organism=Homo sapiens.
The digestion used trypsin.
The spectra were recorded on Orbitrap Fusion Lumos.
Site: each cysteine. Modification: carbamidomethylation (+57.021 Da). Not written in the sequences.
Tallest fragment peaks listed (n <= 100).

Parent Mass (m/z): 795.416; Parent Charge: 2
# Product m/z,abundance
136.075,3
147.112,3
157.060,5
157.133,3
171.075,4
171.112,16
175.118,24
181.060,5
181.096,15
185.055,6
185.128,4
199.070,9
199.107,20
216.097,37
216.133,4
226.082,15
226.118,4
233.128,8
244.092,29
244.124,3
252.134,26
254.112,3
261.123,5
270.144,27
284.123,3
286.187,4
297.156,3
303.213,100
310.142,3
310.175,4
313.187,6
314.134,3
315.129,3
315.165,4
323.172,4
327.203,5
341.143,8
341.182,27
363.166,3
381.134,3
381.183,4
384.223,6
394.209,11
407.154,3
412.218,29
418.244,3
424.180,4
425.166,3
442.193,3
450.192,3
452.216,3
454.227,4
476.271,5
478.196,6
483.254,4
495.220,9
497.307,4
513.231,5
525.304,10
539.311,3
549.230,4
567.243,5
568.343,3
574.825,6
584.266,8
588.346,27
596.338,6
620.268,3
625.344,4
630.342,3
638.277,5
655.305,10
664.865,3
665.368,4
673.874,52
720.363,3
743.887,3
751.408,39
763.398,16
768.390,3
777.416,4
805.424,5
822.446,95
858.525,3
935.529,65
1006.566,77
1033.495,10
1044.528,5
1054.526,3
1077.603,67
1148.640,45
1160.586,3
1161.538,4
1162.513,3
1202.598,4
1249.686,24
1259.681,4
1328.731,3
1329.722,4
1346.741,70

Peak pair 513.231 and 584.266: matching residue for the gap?
A difference of 71.035 is observed; it matches alanine (A), residue mass 71.037.

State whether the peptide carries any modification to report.
No modification to report.

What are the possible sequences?
#1 NEPTAAAIAYGLDKR 99%

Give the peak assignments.
303.213 -> y2, 822.446 -> y7, 1006.566 -> y9, 1346.741 -> y13, 1077.603 -> y10, 935.529 -> y8, 673.874 -> y13(2+), 1148.640 -> y11, 751.408 -> y6, 216.097 -> a2, 244.092 -> b2, 412.218 -> int(PTAAA), 588.346 -> y5, 341.182 -> int(PTAA), 270.144 -> int(PTA), 252.134 -> int(PTA-H2O), 175.118 -> y1, 1249.686 -> y12, 199.107 -> int(PT), 171.112 -> int(GL), 181.096 -> int(PT-H2O), 226.082 -> b2-H2O, 655.305 -> b7, 525.304 -> int(PTAAAI), 495.220 -> b5-H2O, 341.143 -> b3, 584.266 -> b6, 574.825 -> y11(2+), 805.424 -> y7-NH3, 638.277 -> b7-NH3, 513.231 -> b5, 567.243 -> b6-NH3, 327.203 -> int(AAAI), 1329.722 -> y13-NH3, 286.187 -> y2-NH3, 424.180 -> b4-H2O, 625.344 -> y12(2+), 665.368 -> y13-H2O(2+) 13C, 185.128 -> int(AI), 315.165 -> int(TAAA), 442.193 -> b4, 664.865 -> y13-H2O(2+), 157.133 -> int(AI-CO), 539.311 -> y10(2+), 768.390 -> b8, 136.075 -> imm. Y, 418.244 -> y3, 1328.731 -> y13-H2O, 425.166 -> b4-NH3

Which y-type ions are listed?
y1, y2, y3, y5, y6, y7, y8, y9, y10, y11, y12 and y13.

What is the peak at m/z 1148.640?
The peak at m/z 1148.640 is assigned to y11, which represents the last 11 residues (AAAIAYGLDKR), charge 1+.

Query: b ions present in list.
b2, b3, b4, b5, b6, b7 and b8.

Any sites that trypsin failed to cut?
1; cleavage was missed after K14.